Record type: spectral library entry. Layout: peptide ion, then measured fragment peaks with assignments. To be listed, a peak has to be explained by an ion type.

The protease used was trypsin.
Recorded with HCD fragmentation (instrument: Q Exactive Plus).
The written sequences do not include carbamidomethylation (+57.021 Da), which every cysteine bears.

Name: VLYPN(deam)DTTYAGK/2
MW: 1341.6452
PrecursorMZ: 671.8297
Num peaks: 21
129.102 59 y1-H2O
130.086 18 y1-NH3
136.075 100 imm Y
147.112 41 y1
185.091 6 int PN(deam)-CO
185.164 51 a2
186.123 7 y2-H2O
187.107 6 y2-NH3
204.134 7 y2
213.086 8 int PN(deam)
213.158 64 b2
258.144 6 y3-NH3
275.170 6 y3
328.112 9 int PN(deam)D
438.228 6 y4
484.218 34 y9²⁺
565.751 7 y10²⁺
640.328 17 y6
755.353 22 y7
870.379 26 y8
967.431 38 y9
Confidence: very high